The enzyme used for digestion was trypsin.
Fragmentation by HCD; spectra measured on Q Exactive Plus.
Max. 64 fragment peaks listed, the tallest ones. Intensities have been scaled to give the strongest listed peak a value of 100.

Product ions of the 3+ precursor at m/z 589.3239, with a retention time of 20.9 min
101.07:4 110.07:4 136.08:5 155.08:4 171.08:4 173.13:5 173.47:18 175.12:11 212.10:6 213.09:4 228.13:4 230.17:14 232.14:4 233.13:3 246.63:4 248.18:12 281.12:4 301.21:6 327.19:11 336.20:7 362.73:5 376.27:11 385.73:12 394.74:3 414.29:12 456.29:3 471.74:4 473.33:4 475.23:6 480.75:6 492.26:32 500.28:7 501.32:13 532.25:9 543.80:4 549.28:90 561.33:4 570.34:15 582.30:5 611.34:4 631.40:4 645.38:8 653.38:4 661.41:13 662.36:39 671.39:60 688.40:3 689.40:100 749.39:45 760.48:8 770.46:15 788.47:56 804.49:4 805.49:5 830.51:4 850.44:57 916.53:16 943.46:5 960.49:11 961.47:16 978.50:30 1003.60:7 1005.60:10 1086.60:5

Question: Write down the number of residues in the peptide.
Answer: 15 residues.

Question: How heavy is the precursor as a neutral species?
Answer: M = (m/z − 1.00728) × 3 = 1764.950 Da.

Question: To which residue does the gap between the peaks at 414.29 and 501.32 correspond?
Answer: Measured gap 87.03 versus residue mass 87.03: a match to serine (S).

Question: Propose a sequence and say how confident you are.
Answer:
  [TMT6plex]-AISSTVQTSLGPYGR (99%)

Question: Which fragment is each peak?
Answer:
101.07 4 immonium Q
110.07 4 n/a
136.08 5 immonium Y
155.08 4 internal GP
171.08 4 n/a
173.13 5 n/a
173.47 18 n/a
175.12 11 y1
212.10 6 n/a
213.09 4 n/a
228.13 4 internal VQ
230.17 14 cleaved tag
232.14 4 y2
233.13 3 n/a
246.63 4 y4²⁺
248.18 12 n/a
281.12 4 n/a
301.21 6 b1
327.19 11 n/a
336.20 7 n/a
362.73 5 n/a
376.27 11 n/a
385.73 12 n/a
394.74 3 n/a
414.29 12 b2
456.29 3 n/a
471.74 4 n/a
473.33 4 a3
475.23 6 y4-NH3
480.75 6 y9-H2O²⁺
492.26 32 y4
500.28 7 n/a
501.32 13 b3
532.25 9 y5-NH3
543.80 4 n/a
549.28 90 y5
561.33 4 n/a
570.34 15 b4-H2O
582.30 5 n/a
611.34 4 n/a
631.40 4 n/a
645.38 8 n/a
653.38 4 n/a
661.41 13 a5
662.36 39 y6
671.39 60 b5-H2O
688.40 3 n/a
689.40 100 b5
749.39 45 y7
760.48 8 a6
770.46 15 b6-H2O
788.47 56 b6
804.49 4 n/a
805.49 5 n/a
830.51 4 n/a
850.44 57 y8
916.53 16 b7
943.46 5 n/a
960.49 11 y9-H2O
961.47 16 y9-NH3
978.50 30 y9
1003.60 7 n/a
1005.60 10 n/a
1086.60 5 b9-H2O

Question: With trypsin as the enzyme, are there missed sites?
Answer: No, none.

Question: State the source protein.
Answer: T-complex protein 1 subunit theta-like protein (CTHT_0026160, G0S6B5, Chaetomium thermophilum), residues 37 to 51.

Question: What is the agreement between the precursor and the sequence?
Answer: Theoretical m/z 589.3264; mass error -4.2 ppm.